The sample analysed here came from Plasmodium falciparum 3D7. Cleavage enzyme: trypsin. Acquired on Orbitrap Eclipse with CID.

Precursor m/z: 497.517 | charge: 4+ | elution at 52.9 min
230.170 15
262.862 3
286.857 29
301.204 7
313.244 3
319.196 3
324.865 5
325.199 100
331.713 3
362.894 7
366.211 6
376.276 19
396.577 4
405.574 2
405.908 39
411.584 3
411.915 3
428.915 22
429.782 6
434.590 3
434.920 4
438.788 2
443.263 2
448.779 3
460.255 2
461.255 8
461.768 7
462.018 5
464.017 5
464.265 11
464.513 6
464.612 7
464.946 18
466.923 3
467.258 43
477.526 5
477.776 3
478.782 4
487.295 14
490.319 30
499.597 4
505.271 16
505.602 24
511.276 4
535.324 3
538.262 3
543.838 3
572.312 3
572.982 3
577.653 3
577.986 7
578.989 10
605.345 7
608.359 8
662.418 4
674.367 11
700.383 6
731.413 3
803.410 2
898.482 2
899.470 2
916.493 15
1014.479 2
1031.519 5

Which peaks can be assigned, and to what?
376.276 (y1+ +K[TMT6plex]) | 490.319 (y2+ +N) | 605.345 (y3+ +D) | 1014.479 (y6+ +IES[Phospho]) | 429.782 (b3++ +[TMT6plex]-RK[TMT6plex]D) | 286.857 (b3+++) | 487.295 (b4++ +D) | 325.199 (b4+++) | 543.838 (b5++ +I) | 362.894 (b5+++) | 608.359 (b6++ +E) | 405.908 (b6+++) | 674.367 (y4-H3PO4+) | 803.410 (y5-H3PO4+) | 916.493 (y6-H3PO4+) | 1031.519 (y7-H3PO4+) | 478.782 (b4-NH3++) | 535.324 (b5-NH3++) | 700.383 (b8-H3PO4++) | 230.170 (cleaved tag)

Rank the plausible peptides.
[TMT6plex]-RK[TMT6plex]DDIES[Phospho]DNK[TMT6plex]
Confidence: firm, 99%

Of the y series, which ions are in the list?
y1, y2, y3 and y6.